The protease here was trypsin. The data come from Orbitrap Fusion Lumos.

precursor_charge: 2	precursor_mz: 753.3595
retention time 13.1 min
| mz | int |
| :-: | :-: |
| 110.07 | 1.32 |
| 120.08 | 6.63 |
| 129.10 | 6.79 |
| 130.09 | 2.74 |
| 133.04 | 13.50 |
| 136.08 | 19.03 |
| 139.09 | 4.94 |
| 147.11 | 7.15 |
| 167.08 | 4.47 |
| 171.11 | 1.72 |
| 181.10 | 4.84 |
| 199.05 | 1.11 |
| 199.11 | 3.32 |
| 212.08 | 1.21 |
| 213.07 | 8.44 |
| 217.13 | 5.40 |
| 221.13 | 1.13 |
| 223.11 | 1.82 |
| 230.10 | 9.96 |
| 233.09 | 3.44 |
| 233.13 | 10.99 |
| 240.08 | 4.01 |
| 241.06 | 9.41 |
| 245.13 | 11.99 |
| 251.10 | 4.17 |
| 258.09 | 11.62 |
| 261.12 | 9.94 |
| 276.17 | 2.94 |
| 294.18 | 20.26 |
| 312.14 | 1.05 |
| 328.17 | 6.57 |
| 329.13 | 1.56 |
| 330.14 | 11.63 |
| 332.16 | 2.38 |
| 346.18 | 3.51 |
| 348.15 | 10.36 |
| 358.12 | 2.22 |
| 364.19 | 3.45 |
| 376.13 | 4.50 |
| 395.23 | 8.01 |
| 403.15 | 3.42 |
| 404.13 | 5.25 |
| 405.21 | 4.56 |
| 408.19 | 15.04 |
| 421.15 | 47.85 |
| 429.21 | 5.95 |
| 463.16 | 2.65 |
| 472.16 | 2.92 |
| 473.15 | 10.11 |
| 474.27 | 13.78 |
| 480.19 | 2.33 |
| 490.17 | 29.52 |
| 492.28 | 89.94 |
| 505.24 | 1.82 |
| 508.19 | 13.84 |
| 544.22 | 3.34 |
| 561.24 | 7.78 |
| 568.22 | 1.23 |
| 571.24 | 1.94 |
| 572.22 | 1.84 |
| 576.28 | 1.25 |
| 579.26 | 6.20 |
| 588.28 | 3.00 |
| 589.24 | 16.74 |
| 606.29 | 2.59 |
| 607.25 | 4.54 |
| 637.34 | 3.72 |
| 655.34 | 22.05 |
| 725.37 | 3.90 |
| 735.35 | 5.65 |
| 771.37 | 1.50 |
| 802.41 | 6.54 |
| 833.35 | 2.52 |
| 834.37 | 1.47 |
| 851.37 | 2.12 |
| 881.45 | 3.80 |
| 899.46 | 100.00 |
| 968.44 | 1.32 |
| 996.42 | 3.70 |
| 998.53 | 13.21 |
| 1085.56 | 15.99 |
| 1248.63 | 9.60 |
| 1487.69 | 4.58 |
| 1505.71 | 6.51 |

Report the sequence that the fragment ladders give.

The neutral mass calculated from the precursor m/z 753.3595 and charge 2+ is 1504.704 Da.

y ions: C-terminus first, starting mass water plus a proton (19.018):
y1 147.11: +128.09 = K
y2 294.18: +147.07 = F
y3 395.23: +101.05 = T
y4 492.28: +97.05 = P
y5 655.34: +163.06 = Y
y6 802.41: +147.07 = F
y7 899.46: +97.05 = P
y8 998.53: +99.07 = V
y9 1085.56: +87.03 = S
y10 1248.63: +163.07 = Y
Last y ion to whole peptide (MH+): 257.08 = a gap (could be C(+57.02) + P, or E + Q, in either order)

The b series goes from the N-terminus, and its starting value is a proton (1.007):
b2 258.09: +257.08 = a gap (could be C(+57.02) + P, or E + Q, in either order)
b3 421.15: +163.06 = Y
b4 508.19: +87.04 = S
b5 607.25: +99.06 = V
b7 851.37: +244.12 = a gap (could be F + P, or L/I + M, in either order)

Partial sequence: <257.08>YSVPFYPTFK.

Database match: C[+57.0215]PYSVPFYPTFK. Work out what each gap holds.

C[+57.0215]P weighs 257.083, for the gap of 257.08.
Calculated mass 1504.706 Da; observed 1504.704 Da.

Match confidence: 0.99
Assigned peaks: immonium F = 120.08 | y1-H2O = 129.10 | y1-NH3 = 130.09 | a1 = 133.04 | immonium Y = 136.08 | y1 = 147.11 | internal PT-CO = 171.11 | internal PT-H2O = 181.10 | internal PT = 199.11 | internal PF-CO = 217.13 | internal YS-CO = 223.11 | a2 = 230.10 | internal YS-H2O = 233.09 | internal PY-CO = 233.13 | b2-H2O = 240.08 | internal PF = 245.13 | internal YS = 251.10 | b2 = 258.09 | internal PY = 261.12 | y2-H2O = 276.17 | y2 = 294.18 | internal PTF-H2O = 328.17 | internal PYS-H2O = 330.14 | internal PTF = 346.18 | internal PYS = 348.15 | y3 = 395.23 | b3-H2O = 403.15 | internal PFY = 408.19 | b3 = 421.15 | y4-H2O = 474.27 | a4 = 480.19 | b4-H2O = 490.17 | y4 = 492.28 | internal PFYP = 505.24 | b4 = 508.19 | a5 = 579.26 | b5-H2O = 589.24 | b5 = 607.25 | y5-H2O = 637.34 | y5 = 655.34 | y6 = 802.41 | b7 = 851.37 | y7-H2O = 881.45 | y7 = 899.46 | b8-H2O = 996.42 | y8 = 998.53 | y9 = 1085.56 | y10 = 1248.63 | parent = 1505.71